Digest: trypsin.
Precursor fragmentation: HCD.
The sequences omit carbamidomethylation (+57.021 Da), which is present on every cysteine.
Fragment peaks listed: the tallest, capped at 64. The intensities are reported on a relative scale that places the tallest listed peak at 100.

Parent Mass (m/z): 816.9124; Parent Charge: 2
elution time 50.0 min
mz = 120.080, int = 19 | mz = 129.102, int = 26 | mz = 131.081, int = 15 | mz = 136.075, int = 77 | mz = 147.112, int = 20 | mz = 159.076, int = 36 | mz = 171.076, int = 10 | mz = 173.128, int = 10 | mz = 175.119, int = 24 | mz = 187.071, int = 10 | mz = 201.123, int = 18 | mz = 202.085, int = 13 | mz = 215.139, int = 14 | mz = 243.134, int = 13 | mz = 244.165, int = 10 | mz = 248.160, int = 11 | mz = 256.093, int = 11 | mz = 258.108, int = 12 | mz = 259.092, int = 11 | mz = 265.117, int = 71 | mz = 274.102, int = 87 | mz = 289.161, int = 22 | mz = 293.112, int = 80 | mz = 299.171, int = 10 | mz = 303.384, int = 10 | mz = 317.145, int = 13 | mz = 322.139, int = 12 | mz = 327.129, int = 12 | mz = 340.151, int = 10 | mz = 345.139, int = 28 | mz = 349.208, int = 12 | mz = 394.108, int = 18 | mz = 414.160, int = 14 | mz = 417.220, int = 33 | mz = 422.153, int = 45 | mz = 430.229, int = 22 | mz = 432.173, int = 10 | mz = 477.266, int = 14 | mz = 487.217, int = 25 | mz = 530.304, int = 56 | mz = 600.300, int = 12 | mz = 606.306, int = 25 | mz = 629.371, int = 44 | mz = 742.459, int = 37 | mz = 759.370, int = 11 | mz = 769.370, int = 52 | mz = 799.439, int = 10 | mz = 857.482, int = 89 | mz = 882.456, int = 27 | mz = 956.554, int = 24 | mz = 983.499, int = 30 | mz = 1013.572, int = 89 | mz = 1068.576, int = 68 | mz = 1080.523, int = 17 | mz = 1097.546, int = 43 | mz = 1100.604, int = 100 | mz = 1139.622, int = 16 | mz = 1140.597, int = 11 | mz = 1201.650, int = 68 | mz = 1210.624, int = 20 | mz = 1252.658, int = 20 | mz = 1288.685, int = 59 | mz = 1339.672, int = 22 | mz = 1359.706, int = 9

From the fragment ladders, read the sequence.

Charge 2+ and m/z 816.9124 put the neutral mass of the precursor at 1631.810 Da.

y ladder from the C-terminus, baseline water + proton = 19.018:
y1 175.119: +156.101 = R
y2 289.161: +114.042 = N
y3 417.220: +128.059 = Q
y4 530.304: +113.084 = L/I
y5 629.371: +99.067 = V
y6 742.459: +113.088 = L/I
y7 857.482: +115.023 = D
y8 956.554: +99.072 = V
y9 1013.572: +57.018 = G
y10 1100.604: +87.032 = S
y11 1201.650: +101.046 = T
y12 1288.685: +87.035 = S
Between the last y ion and the whole peptide (MH+): 344.13 = a gap that this step does not resolve

The b series is read from the N-terminus and starts from a proton (1.007):
b2 159.076: +158.069 = a gap that may be A + S, or G + T (this step gives no order)
b3 274.102: +115.026 = D
b4 345.139: +71.037 = A
b5 432.173: +87.034 = S

Reading, N- to C-terminus: {158.069}DASTSGVDLVLQNR (unresolved stretches are given as masses). I and L are not distinguished.

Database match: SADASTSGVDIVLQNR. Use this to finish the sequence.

158.069 = SA (calculated 158.069)
Its calculated mass is 1631.811 Da, and the precursor gives 1631.810.

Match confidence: secure, 99%
What each peak is: 175.119 = y(1) +R, 289.161 = y(2) +N, 417.220 = y(3) +Q, 530.304 = y(4) +L, 629.371 = y(5) +V, 742.459 = y(6) +I, 857.482 = y(7) +D, 956.554 = y(8) +V, 1013.572 = y(9) +G, 1100.604 = y(10) +S, 1201.650 = y(11) +T, 1288.685 = y(12) +S, 159.076 = b(2) +SA, 274.102 = b(3) +D, 345.139 = b(4) +A, 432.173 = b(5) +S, 256.093 = b(3)-18, 327.129 = b(4)-18, 414.160 = b(5)-18, 131.081 = a(2), 317.145 = a(4), 187.071 = AD internal, 258.108 = ADA internal